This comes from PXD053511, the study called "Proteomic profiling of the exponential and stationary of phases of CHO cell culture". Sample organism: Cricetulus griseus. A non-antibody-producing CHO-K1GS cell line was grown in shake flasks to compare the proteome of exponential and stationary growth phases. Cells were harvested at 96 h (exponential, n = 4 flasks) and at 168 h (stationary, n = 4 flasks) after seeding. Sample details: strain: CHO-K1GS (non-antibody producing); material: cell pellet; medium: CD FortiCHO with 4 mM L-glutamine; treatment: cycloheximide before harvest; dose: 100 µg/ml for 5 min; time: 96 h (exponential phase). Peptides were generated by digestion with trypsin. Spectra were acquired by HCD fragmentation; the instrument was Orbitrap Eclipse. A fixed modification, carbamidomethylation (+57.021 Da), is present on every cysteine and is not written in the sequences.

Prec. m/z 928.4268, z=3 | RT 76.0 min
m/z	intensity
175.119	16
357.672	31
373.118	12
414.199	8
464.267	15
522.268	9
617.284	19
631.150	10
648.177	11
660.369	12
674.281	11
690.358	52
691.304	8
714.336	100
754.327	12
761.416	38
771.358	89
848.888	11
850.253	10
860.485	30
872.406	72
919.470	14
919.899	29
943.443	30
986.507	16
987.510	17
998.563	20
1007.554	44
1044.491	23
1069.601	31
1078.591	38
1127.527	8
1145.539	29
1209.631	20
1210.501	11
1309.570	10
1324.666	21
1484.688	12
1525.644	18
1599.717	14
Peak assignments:
175.119	y1
617.284	y5
714.336	y6
357.672	y6^2
771.358	y7
872.406	y8
943.443	y9
1044.491	y10
1145.539	y11
414.199	b4
691.304	b7
1210.501	b12
1309.570	b13
1525.644	b15
754.327	y7-NH3
1127.527	y11-H2O
674.281	b7-NH3
Possible identities:
#1 ALNDGGYGPYSDVSEITTATGPPGQCR (99%)
Elemental formula: C117H179N33O44S; Theoretical neutral mass: 2782.2504 Da; Bond coverage: 13 of 26; Precursor neutral mass: 2782.259 Da
Likely co-fragmented peptide: CPDCDMAFVTSGELVR (2+), giving b3 373.118, b5 648.177, y6 660.369, y7 761.416, b7 850.253, y8 860.485, y9 1007.554, y10 1078.591, y11 1209.631, y12 1324.666, y13 1484.688, y14 1599.717